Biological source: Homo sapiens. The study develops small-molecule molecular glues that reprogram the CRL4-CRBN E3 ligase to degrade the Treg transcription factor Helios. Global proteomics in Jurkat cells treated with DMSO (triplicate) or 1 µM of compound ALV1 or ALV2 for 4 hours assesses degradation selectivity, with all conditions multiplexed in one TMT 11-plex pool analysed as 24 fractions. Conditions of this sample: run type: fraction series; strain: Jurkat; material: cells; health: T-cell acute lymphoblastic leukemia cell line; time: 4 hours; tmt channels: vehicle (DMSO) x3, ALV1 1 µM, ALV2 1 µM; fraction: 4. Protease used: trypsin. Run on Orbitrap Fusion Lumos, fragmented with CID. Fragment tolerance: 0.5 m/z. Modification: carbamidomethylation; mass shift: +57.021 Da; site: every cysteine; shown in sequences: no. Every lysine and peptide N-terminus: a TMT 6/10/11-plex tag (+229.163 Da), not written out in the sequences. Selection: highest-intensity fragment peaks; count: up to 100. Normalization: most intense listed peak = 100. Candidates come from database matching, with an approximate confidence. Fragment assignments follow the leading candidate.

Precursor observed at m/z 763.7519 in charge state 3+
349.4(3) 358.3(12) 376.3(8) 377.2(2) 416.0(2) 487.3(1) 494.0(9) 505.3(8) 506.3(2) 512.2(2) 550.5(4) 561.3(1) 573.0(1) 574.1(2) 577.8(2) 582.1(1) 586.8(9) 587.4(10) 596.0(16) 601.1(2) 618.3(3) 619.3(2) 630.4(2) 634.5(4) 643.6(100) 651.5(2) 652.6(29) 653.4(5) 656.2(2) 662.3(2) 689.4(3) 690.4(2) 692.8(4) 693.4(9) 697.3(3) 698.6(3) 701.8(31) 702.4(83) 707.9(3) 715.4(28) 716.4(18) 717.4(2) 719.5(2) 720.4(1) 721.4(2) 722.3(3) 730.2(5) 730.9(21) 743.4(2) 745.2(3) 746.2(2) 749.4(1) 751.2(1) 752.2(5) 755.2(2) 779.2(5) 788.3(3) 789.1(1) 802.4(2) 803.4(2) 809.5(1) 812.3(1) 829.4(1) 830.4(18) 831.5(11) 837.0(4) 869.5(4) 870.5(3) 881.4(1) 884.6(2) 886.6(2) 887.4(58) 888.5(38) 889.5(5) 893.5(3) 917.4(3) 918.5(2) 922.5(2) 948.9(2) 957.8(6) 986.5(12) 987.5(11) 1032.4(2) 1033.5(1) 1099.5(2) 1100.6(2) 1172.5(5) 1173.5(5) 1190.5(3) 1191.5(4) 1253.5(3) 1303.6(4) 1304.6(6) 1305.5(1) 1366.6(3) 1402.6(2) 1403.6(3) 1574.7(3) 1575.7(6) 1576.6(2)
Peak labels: {"358.3": "y4(2+) or y1-H2O", "376.3": "y1", "377.2": "y1+i", "494.0": "y7(2+)", "505.3": "y2", "506.3": "y2+i", "550.5": "y8(2+)", "586.8": "b9-H2O(2+)", "596.0": "b9(2+)", "601.1": "y9(2+)", "618.3": "y3", "643.6": "b10-H2O(2+)", "652.6": "b10(2+)", "689.4": "b4", "701.8": "b11(2+)", "715.4": "y4", "721.4": "b12-H2O(2+)", "802.4": "b5", "830.4": "y5", "831.5": "y5+i", "869.5": "y6-H2O", "887.4": "y6", "888.5": "y6+i", "917.4": "b6", "918.5": "b6+i", "986.5": "y7", "1099.5": "y8", "1190.5": "b9", "1303.6": "b10", "1402.6": "b11", "1574.7": "b13"}
Suggested sequence: SLMQLDDGTLVGDPLEK (confidence 99%)
Modifications: only the fixed ones
Error: -0.0 ppm
Backbone bonds with an ion: 12 of 16
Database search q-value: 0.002
Taxon: Homo sapiens
Residues whose order the peaks leave open: S1-Q4, D7-G8